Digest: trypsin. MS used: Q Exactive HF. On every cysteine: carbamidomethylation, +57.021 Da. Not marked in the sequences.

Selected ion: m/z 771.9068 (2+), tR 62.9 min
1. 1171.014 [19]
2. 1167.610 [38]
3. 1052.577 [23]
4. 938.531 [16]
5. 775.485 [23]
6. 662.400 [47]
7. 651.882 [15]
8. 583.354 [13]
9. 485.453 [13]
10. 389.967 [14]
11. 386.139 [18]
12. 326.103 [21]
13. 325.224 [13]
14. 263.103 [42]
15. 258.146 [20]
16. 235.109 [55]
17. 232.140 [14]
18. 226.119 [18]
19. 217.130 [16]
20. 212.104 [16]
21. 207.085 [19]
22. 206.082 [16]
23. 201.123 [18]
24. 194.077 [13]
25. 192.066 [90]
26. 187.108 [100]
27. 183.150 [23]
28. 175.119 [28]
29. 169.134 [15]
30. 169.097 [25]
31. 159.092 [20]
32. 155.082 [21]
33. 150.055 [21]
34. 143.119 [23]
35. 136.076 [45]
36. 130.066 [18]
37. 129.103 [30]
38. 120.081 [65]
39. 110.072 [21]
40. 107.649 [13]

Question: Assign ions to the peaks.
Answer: [(175.119, "y1 +R"), (232.140, "y2 +G"), (662.400, "y6"), (775.485, "y7 +I"), (938.531, "y8 +Y"), (1052.577, "y9 +N"), (1167.610, "y10 +D"), (263.103, "b2 +DF"), (235.109, "a2"), (120.081, "imm(F)"), (136.076, "imm(Y)")]

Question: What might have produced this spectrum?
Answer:
1) DFLDNYIFLAVGR (near certain, 99%)

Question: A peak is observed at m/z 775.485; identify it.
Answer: The peak at m/z 775.485 belongs to y7, i.e. the last 7 residues (IFLAVGR), charge 1+.

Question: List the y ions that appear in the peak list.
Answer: y1, y2, y6, y7, y8, y9 and y10.

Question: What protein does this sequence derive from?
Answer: RNA helicase (A0A7M1Y6B1, Locusta migratoria), residues 422 to 434 (shared; other genes: 1).

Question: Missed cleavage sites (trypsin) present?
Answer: No.